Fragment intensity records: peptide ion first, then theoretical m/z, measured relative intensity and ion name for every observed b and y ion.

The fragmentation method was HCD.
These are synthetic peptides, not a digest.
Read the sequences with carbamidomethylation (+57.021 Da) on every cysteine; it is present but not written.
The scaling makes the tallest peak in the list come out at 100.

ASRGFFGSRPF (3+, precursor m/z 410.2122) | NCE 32
159.076 1 b2
263.139 27 y2
315.178 5 b3
355.685 1 y6^2
372.199 9 b4
419.240 6 y3
506.272 23 y4
519.267 39 b5
535.780 2 y9^2
563.294 100 y5
579.296 19 y10^2
666.336 2 b6
710.362 13 y6
914.452 2 y8

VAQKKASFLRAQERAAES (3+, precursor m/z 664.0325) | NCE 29
171.113 29 b2
299.171 14 b3
682.849 14 y12^2
718.368 71 y13^2
782.416 100 y14^2
846.463 57 y15^2
910.492 29 y16^2

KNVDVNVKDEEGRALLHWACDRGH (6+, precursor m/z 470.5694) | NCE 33
156.077 100 y1
185.103 5 y3^2
243.145 6 b2
322.632 18 y5^2
342.214 14 b3
346.816 17 y8^3
358.151 32 y6^2
369.199 14 y3
384.510 3 y9^3
422.205 3 y10^3
451.190 53 y7^2
457.241 42 b4
484.226 14 y4
506.775 8 b9^2
516.925 14 y13^3
518.934 4 b14^3
519.720 27 y8^2
556.309 19 b5
556.629 8 b15^3
559.939 12 y14^3
571.296 3 b10^2
576.262 5 y9^2
602.953 10 y15^3
641.296 36 y16^3
644.257 55 y5
664.328 4 b12^2
670.352 12 b6
683.994 53 y17^3
715.294 70 y6
717.017 12 y18^3
755.031 9 y19^3
769.420 6 b7
826.396 4 y21^3
834.439 5 b15^2
901.373 26 y7
903.926 4 y15^2
961.440 8 y16^2
1012.542 6 b9

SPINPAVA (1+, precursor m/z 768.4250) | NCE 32
185.092 24 b2
189.123 10 y2
298.176 34 b3
357.213 73 y4
412.219 100 b4
509.272 16 b5
580.309 36 b6
679.377 23 b7

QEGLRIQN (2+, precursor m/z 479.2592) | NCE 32
133.061 43 y1
258.108 5 b2
261.119 5 y2
413.233 32 b7^2
530.305 26 y4
584.315 5 b5
643.389 6 y5
697.399 20 b6
700.410 100 y6
825.458 3 b7
829.453 22 y7

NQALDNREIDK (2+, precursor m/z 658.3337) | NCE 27
147.113 34 y1
243.109 100 b2
262.140 45 y2
314.146 63 b3
375.224 12 y3
387.709 3 y6^2
427.230 8 b4
471.225 6 b8^2
501.764 3 y8^2
504.266 3 y4
537.283 26 y9^2
542.257 15 b5
585.281 6 b10^2
601.312 28 y10^2
660.367 4 y5
774.410 50 y6
812.401 5 b7
889.437 45 y7
941.444 17 b8
1002.521 53 y8
1054.528 29 b9
1073.559 88 y9
1169.555 34 b10

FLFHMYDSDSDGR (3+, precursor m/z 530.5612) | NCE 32
175.119 17 y1
217.603 4 y4^2
232.140 70 y2
261.160 100 b2
347.167 21 y3
434.199 57 y4
477.713 2 b7^2
545.287 12 b4
549.226 30 y5
591.728 27 y10^2
636.258 40 y6
665.262 18 y11^2
676.328 10 b5
721.804 8 y12^2
751.285 26 y7
839.391 4 b6
914.349 25 y8
954.418 6 b7
1041.450 2 b8
1045.389 36 y9

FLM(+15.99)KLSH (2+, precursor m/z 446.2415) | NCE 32
156.077 92 y1
243.109 70 y2
261.160 51 b2
316.165 38 y5^2
356.193 47 y3
372.707 65 y6^2
408.195 13 b3
484.288 73 y4
536.290 4 b4
631.323 100 y5
649.374 8 b5
736.406 8 b6
744.407 32 y6

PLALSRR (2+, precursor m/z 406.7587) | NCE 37
175.119 100 y1
211.144 28 b2
282.181 15 b3
301.690 5 y5^2
358.232 19 y6^2
418.252 5 y3
531.336 6 y4
602.373 25 y5
638.398 5 b6
715.457 13 y6

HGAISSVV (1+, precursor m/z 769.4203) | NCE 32
195.088 58 b2
217.155 3 y2
266.125 100 b3
379.209 99 b4
466.241 31 b5
553.273 33 b6
652.341 38 b7

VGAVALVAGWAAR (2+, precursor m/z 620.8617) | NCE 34
157.097 31 b2
175.119 14 y1
228.134 100 b3
246.156 6 y2
317.193 9 y3
327.203 15 b4
398.240 22 b5
503.272 10 y4
511.324 21 b6
560.294 56 y5
610.392 3 b7
631.331 90 y6
730.399 88 y7
843.484 66 y8
914.521 94 y9
1013.589 12 y10
1084.626 3 y11
1141.648 7 y12